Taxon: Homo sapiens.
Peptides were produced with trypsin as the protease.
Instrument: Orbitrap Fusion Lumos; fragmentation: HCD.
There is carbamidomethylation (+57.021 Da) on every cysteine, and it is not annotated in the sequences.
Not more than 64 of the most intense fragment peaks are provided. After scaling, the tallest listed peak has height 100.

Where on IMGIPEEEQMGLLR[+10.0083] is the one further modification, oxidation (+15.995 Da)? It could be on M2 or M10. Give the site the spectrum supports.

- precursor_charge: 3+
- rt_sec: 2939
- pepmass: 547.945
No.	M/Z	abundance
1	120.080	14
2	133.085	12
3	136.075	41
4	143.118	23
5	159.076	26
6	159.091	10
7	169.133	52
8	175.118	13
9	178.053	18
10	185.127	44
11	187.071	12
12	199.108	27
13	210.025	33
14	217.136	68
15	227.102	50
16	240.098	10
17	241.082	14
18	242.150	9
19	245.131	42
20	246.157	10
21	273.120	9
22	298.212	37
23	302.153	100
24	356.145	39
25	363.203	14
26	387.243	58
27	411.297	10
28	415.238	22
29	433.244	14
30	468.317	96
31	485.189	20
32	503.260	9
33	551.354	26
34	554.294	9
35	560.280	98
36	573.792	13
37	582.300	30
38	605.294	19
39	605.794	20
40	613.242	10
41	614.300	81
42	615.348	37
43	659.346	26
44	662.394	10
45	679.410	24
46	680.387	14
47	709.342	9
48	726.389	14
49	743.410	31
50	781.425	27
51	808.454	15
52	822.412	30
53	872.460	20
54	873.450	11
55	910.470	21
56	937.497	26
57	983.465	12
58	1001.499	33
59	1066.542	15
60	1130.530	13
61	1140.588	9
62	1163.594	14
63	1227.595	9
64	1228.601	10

The residue carrying it is M10: IMGIPEEEQM[+15.9949]GLLR[+10.0083]. M10, not M2, is consistent with b2 at 245.131, b3 at 302.153 and y10++ at 614.300.

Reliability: 99%
Ion assignments: {"185.127": "y1", "199.108": "internal-PE-CO", "217.136": "a2", "227.102": "internal-PE", "245.131": "b2", "298.212": "y2", "302.153": "b3", "356.145": "internal-PEE", "387.243": "a4", "411.297": "y3", "415.238": "b4", "468.317": "y4", "485.189": "internal-PEEE", "551.354": "y5-CH4SO", "582.300": "y10-CH4SO++", "605.294": "y10-H2O++", "605.794": "y10-NH3++", "614.300": "y10++", "615.348": "y5", "679.410": "y6-CH4SO", "726.389": "y6-NH3", "743.410": "y6", "808.454": "y7-CH4SO", "872.460": "y7", "937.497": "y8-CH4SO", "1001.499": "y8", "1066.542": "y9-CH4SO", "1130.530": "y9", "1163.594": "y10-CH4SO", "1227.595": "y10", "1228.601": "y10 iso1"}